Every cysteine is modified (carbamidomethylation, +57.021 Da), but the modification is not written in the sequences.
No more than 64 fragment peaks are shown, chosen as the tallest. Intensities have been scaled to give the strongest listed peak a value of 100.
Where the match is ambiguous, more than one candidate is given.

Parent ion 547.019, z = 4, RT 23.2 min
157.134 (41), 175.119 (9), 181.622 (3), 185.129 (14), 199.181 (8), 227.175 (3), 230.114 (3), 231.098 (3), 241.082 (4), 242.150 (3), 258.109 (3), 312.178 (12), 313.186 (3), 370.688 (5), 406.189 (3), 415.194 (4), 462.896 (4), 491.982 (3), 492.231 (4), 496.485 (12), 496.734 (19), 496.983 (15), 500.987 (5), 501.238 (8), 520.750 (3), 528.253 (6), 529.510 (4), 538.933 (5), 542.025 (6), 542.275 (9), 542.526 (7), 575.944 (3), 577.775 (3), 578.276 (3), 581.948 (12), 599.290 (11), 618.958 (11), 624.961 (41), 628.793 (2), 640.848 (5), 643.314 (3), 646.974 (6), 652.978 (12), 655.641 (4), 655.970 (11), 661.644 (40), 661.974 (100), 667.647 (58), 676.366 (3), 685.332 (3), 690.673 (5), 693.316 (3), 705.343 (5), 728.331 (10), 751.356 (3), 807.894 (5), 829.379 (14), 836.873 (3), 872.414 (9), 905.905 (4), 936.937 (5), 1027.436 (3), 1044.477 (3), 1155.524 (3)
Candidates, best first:
  ALQEEIDRESGKTEASEHR, probability 99%
Modifications: none; Calculated monoisotopic mass: 2184.0407 Da; Order not fixed by the main ion series: R8-K12, S16-E17
Assigned peaks:
a2: 157.134
y1: 175.119
b2: 185.129
internal-QE-CO: 230.114
internal-TE: 231.098
internal-LQ: 242.150
internal-QE: 258.109
y2: 312.178
b3: 313.186
y7-H2O++: 406.189
y7++: 415.194
y12+++: 462.896
y17++++: 500.987
y13+++: 501.238
y4: 528.253
y14+++: 538.933
b10-NH3++: 577.775
b10-NH3++ 13C: 578.276
y15+++: 581.948
y5: 599.290
y16+++: 624.961
y17+++: 667.647
y12-NH3++: 685.332
y18+++: 705.343
y6: 728.331
y13++: 751.356
y14++: 807.894
y7: 829.379
y15++: 872.414
y16++: 936.937

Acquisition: The analysed material came from Cricetulus griseus. Recorded for this sample: strain: CHO-K1GS (non-antibody producing); material: cell pellet; medium: CD FortiCHO with 4 mM L-glutamine; treatment: cycloheximide before harvest; dose: 100 µg/ml for 5 min; time: 96 h (exponential phase). Proteolytic enzyme: trypsin. Instrument: Orbitrap Eclipse, HCD.